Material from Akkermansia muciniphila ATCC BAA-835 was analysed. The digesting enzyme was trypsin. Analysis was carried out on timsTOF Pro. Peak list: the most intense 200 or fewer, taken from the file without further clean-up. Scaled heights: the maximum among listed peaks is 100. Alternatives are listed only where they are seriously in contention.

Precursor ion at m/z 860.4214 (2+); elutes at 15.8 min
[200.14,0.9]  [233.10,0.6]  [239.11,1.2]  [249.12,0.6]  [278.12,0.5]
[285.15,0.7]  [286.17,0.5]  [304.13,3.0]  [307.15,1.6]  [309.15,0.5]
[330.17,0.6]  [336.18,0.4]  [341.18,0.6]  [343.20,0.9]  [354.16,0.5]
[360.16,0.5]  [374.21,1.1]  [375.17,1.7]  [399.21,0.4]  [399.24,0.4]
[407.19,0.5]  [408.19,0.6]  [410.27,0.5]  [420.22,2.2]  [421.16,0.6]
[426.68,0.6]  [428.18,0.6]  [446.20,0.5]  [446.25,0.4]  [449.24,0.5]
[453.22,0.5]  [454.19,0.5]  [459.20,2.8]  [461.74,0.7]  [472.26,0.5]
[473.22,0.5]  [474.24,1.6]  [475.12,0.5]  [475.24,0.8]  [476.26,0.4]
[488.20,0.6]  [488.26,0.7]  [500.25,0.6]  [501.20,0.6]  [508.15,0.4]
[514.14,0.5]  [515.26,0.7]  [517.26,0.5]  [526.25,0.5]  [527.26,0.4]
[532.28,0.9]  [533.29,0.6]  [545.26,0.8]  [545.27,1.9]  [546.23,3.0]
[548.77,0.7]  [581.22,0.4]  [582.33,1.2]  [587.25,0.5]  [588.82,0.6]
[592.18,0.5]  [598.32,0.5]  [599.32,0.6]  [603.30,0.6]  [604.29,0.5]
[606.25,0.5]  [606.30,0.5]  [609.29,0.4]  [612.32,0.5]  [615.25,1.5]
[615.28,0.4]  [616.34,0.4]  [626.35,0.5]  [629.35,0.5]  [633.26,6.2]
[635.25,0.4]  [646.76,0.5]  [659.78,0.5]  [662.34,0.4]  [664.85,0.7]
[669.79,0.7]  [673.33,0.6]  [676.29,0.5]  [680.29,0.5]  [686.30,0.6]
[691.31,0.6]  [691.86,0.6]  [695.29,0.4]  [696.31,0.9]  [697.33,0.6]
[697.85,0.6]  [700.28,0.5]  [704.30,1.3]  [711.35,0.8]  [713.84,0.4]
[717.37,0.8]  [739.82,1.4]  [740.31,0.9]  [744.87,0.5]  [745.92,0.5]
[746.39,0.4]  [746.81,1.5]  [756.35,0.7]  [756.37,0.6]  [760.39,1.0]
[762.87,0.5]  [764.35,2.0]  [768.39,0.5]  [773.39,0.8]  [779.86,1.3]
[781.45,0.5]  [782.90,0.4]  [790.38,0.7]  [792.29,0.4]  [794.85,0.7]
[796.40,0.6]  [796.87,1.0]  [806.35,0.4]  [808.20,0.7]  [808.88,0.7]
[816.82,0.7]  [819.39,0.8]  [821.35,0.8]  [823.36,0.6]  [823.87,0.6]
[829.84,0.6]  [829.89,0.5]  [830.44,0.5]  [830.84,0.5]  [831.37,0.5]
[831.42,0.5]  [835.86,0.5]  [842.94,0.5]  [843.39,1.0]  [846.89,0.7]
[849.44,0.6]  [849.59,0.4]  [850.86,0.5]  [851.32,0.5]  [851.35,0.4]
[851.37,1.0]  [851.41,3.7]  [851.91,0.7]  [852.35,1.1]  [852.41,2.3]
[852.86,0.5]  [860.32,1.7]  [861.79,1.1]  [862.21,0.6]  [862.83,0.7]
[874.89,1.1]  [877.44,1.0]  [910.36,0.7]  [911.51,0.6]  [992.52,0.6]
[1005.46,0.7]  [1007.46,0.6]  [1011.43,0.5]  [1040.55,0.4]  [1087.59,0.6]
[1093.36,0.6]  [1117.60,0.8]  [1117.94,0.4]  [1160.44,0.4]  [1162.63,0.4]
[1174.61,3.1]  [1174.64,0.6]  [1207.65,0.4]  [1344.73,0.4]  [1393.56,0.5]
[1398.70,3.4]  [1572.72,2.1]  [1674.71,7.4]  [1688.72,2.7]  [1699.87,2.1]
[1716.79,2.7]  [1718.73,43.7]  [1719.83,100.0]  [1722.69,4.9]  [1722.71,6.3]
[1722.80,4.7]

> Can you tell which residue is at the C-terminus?
It is lysine (K).

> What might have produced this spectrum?
SSFHSSPLLSAEGIC[+57.0215]K [99%]

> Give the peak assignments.
- b3-H2O, 304.13
- y2, 307.15
- y3, 420.22
- b4, 459.20
- b5, 546.23
- b11-H2O(2+), 548.77
- y5, 606.30
- b6-H2O, 615.25
- b6, 633.26
- y7, 764.35
- y14(2+), 773.39
- b8, 843.39
- parent-H2O(2+), 851.41
- parent-H2O(2+) 13C, 851.91
- y8, 877.44
- y10, 1087.59
- y11, 1174.61
- y13, 1398.70
- parent, 1719.83
Likely co-fragmented peptide: TMAAVAGSTVNALGTAQR (2+, m/z 859.94): b2 233.10, b4 375.17, b5 474.24, y5 532.28, b6 545.27, b9 790.38, y14 1344.73